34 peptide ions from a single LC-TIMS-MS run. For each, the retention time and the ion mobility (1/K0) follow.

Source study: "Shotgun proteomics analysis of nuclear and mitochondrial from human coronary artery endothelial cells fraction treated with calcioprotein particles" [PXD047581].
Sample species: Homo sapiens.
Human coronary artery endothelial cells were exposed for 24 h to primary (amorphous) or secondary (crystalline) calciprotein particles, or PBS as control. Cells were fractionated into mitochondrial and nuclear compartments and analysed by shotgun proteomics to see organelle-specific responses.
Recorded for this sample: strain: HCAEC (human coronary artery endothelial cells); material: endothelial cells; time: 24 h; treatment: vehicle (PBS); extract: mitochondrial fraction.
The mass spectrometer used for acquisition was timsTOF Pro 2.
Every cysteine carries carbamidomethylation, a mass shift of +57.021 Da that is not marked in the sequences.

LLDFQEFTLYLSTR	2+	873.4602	52.4	1.113
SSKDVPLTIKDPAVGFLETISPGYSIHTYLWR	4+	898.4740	50.8	1.056
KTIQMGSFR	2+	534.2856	14.0	0.858
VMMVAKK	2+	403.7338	8.7	0.746
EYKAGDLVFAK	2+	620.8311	22.6	0.937
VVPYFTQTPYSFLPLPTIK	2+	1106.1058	52.6	1.258
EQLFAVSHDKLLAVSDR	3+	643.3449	31.3	0.924
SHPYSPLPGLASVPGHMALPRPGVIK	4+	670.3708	39.1	0.987
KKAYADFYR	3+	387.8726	10.6	0.737
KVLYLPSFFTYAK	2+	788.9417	43.8	1.075
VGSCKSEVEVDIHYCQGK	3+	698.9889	16.8	0.949
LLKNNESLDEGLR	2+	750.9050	29.9	1.053
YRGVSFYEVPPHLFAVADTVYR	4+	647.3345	45.4	0.896
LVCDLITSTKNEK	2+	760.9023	20.3	1.054
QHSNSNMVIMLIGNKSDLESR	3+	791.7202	33.5	1.013
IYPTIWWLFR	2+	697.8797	53.2	0.977
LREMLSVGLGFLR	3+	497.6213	44.2	0.828
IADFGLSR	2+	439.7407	23.7	0.796
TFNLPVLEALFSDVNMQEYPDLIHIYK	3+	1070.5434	54.6	1.064
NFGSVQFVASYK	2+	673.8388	32.1	0.941
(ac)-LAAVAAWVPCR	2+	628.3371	28.2	0.929
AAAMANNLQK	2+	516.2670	10.2	0.832
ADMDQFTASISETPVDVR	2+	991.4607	40.1	1.136
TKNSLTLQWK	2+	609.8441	20.4	0.908
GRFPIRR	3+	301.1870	8.7	0.657
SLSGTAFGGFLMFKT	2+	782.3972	50.2	1.036
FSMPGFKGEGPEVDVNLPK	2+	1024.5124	40.4	1.173
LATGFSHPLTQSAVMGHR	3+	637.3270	22.2	0.910
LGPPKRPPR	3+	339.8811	8.7	0.703
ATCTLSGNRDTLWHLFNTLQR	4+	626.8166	43.1	0.781
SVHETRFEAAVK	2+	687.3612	10.4	1.004
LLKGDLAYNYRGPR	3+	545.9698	19.1	0.871
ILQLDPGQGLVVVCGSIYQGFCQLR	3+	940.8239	52.1	1.154
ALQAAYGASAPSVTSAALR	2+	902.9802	30.0	1.116